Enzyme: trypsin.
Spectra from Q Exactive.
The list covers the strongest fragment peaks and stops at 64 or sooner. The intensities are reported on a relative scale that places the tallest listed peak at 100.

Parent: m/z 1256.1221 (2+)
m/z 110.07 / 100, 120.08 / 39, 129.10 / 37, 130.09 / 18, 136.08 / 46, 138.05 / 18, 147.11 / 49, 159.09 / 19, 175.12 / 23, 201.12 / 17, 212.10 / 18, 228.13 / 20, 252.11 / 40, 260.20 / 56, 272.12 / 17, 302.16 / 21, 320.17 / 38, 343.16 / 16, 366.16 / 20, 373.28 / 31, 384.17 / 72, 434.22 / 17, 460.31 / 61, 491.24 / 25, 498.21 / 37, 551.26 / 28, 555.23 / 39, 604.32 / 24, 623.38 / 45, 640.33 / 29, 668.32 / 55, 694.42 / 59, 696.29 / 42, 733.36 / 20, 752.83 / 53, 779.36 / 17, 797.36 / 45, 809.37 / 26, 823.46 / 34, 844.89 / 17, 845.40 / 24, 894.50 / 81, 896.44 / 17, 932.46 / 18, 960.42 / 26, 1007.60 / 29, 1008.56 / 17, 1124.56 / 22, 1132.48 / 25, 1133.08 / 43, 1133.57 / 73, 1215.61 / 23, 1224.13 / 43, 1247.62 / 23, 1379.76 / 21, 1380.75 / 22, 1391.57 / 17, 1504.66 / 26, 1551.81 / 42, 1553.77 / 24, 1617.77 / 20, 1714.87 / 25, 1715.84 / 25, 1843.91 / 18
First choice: M[Oxidation]VHNGIEYGDMQLIAEAYSLLK, 0.99
Formula: C111H175N27O35S2 | Calculated mass: 2510.2185 Da | Mass error: +4.4 ppm | Share of listed intensity explained: 80% | Residues whose order the peaks leave open: M1-V2, G9-D10, M11-Q12
Fragment ions:
m/z 110.07 / 100 "imm. H", 120.08 / 39 "unknown", 129.10 / 37 "y1-18", 130.09 / 18 "y1-17", 136.08 / 46 "imm. Y", 138.05 / 18 "unknown", 147.11 / 49 "y1", 159.09 / 19 "unknown", 175.12 / 23 "unknown", 201.12 / 17 "int SL", 212.10 / 18 "unknown", 228.13 / 20 "unknown", 252.11 / 40 "int HN", 260.20 / 56 "y2", 272.12 / 17 "int AEA", 302.16 / 21 "unknown", 320.17 / 38 "b3-64", 343.16 / 16 "unknown", 366.16 / 20 "b3-18", 373.28 / 31 "y3", 384.17 / 72 "b3", 434.22 / 17 "b4-64", 460.31 / 61 "y4", 491.24 / 25 "b5-64", 498.21 / 37 "b4", 551.26 / 28 "unknown", 555.23 / 39 "b5", 604.32 / 24 "b6-64", 623.38 / 45 "y5", 640.33 / 29 "a6", 668.32 / 55 "b6", 694.42 / 59 "y6", 696.29 / 42 "b12^2", 733.36 / 20 "b7-64", 752.83 / 53 "b13^2", 779.36 / 17 "b7-18", 797.36 / 45 "b7", 809.37 / 26 "b14^2", 823.46 / 34 "y7", 844.89 / 17 "b15^2", 845.40 / 24 "b15^2 isotope", 894.50 / 81 "y8", 896.44 / 17 "unknown", 932.46 / 18 "unknown", 960.42 / 26 "b8", 1007.60 / 29 "unknown", 1008.56 / 17 "unknown", 1124.56 / 22 "y20-17^2", 1132.48 / 25 "b10", 1133.08 / 43 "y20^2", 1133.57 / 73 "y20^2 isotope", 1215.61 / 23 "unknown", 1224.13 / 43 "unknown", 1247.62 / 23 "p-17^2", 1379.76 / 21 "y12", 1380.75 / 22 "unknown", 1391.57 / 17 "b12", 1504.66 / 26 "b13", 1551.81 / 42 "y14", 1553.77 / 24 "unknown", 1617.77 / 20 "b14", 1714.87 / 25 "y15", 1715.84 / 25 "unknown", 1843.91 / 18 "y16"